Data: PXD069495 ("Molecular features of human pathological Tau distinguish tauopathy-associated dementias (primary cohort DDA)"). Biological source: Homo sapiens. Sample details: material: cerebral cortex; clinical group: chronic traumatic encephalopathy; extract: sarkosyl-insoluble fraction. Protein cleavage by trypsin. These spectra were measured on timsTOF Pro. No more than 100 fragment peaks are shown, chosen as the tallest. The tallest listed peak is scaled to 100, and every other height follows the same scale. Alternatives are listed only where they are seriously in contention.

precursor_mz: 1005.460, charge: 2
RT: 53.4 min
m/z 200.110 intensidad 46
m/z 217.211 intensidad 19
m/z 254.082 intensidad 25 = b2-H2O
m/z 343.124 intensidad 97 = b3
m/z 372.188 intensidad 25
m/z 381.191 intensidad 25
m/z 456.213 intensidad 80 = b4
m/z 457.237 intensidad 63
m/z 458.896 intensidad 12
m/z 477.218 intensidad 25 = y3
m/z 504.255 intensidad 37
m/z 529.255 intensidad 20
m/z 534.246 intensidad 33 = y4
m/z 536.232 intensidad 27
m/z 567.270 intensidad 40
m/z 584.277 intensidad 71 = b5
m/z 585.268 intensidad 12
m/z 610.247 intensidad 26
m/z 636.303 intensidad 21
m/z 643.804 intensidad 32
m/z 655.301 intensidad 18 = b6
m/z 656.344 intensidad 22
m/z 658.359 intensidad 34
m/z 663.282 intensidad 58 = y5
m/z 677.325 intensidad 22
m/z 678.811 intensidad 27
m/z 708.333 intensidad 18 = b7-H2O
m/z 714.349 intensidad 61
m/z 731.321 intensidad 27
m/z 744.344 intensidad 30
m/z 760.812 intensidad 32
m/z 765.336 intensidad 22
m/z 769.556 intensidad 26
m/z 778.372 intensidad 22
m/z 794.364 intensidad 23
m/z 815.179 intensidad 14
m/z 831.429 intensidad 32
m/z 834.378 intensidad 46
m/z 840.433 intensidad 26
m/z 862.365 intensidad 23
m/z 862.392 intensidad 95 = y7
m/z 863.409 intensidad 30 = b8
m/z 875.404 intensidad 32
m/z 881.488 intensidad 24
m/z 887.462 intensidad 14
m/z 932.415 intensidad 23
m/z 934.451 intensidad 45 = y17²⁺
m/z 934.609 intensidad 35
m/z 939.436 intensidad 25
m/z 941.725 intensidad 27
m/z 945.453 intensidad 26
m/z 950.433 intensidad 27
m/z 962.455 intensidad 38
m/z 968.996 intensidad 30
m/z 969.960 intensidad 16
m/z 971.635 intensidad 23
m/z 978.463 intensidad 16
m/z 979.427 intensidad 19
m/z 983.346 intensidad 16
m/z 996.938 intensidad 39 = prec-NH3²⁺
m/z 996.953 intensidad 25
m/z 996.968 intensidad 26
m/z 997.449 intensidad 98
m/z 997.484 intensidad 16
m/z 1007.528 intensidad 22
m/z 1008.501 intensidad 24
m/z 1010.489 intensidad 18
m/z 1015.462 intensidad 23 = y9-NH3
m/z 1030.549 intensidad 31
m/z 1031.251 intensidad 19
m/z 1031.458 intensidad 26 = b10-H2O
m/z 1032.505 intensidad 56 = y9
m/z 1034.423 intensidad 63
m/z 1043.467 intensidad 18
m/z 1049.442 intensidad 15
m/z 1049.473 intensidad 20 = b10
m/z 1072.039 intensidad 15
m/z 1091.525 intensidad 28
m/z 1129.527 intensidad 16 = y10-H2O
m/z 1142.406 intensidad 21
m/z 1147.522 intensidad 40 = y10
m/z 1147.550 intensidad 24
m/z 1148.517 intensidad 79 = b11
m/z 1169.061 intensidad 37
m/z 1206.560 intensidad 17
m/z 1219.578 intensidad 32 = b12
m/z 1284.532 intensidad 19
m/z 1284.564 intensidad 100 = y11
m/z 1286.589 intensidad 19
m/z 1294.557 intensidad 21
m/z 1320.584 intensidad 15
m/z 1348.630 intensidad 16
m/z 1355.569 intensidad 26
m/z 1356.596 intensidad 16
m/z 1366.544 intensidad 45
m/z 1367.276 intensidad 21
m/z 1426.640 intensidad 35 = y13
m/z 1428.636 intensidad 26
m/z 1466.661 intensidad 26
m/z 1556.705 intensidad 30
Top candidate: (fo)-NEAIQAAHDAVAQEGQC(pam)R
Conf.: 90%
Modified residues: formylation on the N-terminus and propionamide on C17
Molecular formula: C80H128N28O31S
Calculated monoisotopic mass: 2008.9021 Da
Share of listed intensity explained: 34%
Bond coverage: 14 of 17
Source protein: Ubiquitin carboxyl-terminal hydrolase isozyme L1 (UCHL1, P09936)
Protein's organism: Homo sapiens